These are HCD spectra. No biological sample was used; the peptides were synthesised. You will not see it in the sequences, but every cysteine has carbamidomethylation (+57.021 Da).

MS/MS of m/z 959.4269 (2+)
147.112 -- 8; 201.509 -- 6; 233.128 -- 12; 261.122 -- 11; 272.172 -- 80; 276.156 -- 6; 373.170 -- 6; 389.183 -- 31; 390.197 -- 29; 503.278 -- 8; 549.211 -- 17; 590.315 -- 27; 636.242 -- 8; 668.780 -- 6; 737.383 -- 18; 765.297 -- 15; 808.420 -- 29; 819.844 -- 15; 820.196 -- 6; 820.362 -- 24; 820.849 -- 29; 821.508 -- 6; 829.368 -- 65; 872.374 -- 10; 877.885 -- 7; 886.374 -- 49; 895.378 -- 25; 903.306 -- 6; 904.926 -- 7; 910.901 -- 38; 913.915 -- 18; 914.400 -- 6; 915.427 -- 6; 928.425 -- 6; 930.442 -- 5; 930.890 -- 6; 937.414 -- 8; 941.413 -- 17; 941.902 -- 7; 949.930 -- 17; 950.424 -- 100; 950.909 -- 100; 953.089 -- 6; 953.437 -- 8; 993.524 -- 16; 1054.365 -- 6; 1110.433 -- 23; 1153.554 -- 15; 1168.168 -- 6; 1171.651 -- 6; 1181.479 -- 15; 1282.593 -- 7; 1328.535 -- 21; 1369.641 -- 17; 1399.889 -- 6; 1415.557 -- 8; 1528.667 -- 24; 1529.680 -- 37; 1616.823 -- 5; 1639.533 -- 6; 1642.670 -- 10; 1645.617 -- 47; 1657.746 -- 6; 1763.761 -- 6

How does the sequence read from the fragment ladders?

In neutral form, the 2+ precursor at m/z 959.4269 has a mass of 1916.839 Da.

y ladder from the C-terminus, baseline water + proton = 19.018:
y1 147.112: +128.094 = K
y2 276.156: +129.044 = E
y3 390.197: +114.041 = N
y4 503.278: +113.081 = L/I
y5 590.315: +87.037 = S
y6 737.383: +147.068 = F
y7 808.420: +71.037 = A
y9 993.524: +185.104 = a gap consistent with G + K
y10 1153.554: +160.030 = C(+57.02)
y11 1282.593: +129.039 = E
y12 1369.641: +87.048 = S
y13 1529.680: +160.039 = C(+57.02)
y14 1657.746: +128.066 = Q
Last y -> MH+ (whole peptide): 260.10 = a gap consistent with E + M, or L/I + M(+15.99), or P + Y

b ladder, read from the N-terminal end, beginning with a proton (1.007):
b2 261.122: +260.115 = a gap consistent with L/I + M(+15.99), or P + Y
b3 389.183: +128.061 = Q
b4 549.211: +160.028 = C(+57.02)
b5 636.242: +87.031 = S
b6 765.297: +129.055 = E
b? 1110.433: +345.136 = a gap (residues unknown)
b? 1181.479: +71.046 = A
b? 1328.535: +147.056 = F
b? 1415.557: +87.022 = S
b? 1642.670: +227.113 = a gap consistent with L/I + N, or Q + V
Interval from the last b ion to the full peptide (MH+ less H2O): 257.17 = a gap consistent with R + T

Combined: [260.115]QCSEC[185.104]AFSLNEK. These steps give only the mass of each gap. Mass does not tell L from I, so L stands for either.

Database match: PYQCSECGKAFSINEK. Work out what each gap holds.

PY weighs 260.116, for the gap of 260.115.
GK weighs 185.116, for the gap of 185.104.
Whole peptide: calculated 1916.840 Da, measured 1916.839.

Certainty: 99%
Explained peaks:
m/z 147.112: y(1)
m/z 276.156: y(2)
m/z 390.197: y(3)
m/z 503.278: y(4)
m/z 590.315: y(5)
m/z 737.383: y(6)
m/z 808.420: y(7)
m/z 993.524: y(9)
m/z 1153.554: y(10)
m/z 1282.593: y(11)
m/z 1369.641: y(12)
m/z 1529.680: y(13)
m/z 1657.746: y(14)
m/z 829.368: y(14)^2
m/z 910.901: y(15)^2
m/z 261.122: b(2)
m/z 389.183: b(3)
m/z 549.211: b(4)
m/z 636.242: b(5)
m/z 765.297: b(6)
m/z 1110.433: b(9)
m/z 1181.479: b(10)
m/z 1328.535: b(11)
m/z 1415.557: b(12)
m/z 1528.667: b(13)
m/z 1642.670: b(14)
m/z 886.374: b(15)^2
m/z 373.170: y(3)-17
m/z 820.362: y(14)-18^2
m/z 820.849: y(14)-17^2
m/z 233.128: a(2)
m/z 950.424: precursor-18^2
m/z 950.909: precursor-17^2